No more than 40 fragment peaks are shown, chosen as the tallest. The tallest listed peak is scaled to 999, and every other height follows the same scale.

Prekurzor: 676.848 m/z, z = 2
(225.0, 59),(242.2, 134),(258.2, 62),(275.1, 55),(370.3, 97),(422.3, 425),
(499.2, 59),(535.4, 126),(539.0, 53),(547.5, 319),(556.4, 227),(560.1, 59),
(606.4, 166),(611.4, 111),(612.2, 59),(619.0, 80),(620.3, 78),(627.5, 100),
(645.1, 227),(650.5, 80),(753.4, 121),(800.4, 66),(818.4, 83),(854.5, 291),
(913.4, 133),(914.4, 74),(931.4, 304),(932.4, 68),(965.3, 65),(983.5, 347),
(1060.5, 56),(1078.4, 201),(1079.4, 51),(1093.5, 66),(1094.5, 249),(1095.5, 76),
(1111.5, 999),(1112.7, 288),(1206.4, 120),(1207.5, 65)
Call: LQQETM[Oxidation]ALFQK (0.99)
Formula: C59H97N15O19S | Theoretical neutral mass: 1351.6806 Da | Explained intensity: 80% | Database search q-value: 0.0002 | From protein: Membrane protein insertase MisCA (misCA, Q01625) | Protein positions: 115-125 | Organism: Bacillus subtilis | Stretches of unproven order: Q10-K11
Marked peaks: 225.0: b2-17, 242.2: b2, 258.2: y2-17, 275.1: y2, 370.3: b3, 422.3: y3, 499.2: b4, 535.4: y4, 547.5: y9-18^2, 556.4: y9^2, 606.4: y5, 611.4: y10-18^2, 620.3: y10^2, 753.4: y6, 800.4: b7-18, 818.4: b7, 854.5: y7, 913.4: b8-18, 931.4: b8, 932.4: b8 iso1, 983.5: y8, 1060.5: b9-18, 1093.5: y9-18, 1094.5: y9-17, 1095.5: y9-17 iso1, 1111.5: y9, 1112.7: y9 iso1

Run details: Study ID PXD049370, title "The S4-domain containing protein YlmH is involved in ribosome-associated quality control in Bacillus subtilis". Derived from Bacillus subtilis subsp. subtilis str. 168. Conditions of this sample: strain: 168; material: cells; medium: LB; extract: anti-FLAG affinity pull-down, in-gel tryptic digest. The peptides result from digestion with trypsin. The data come from Q Exactive Plus. Fragment masses are of low resolution, good to about 0.5 m/z.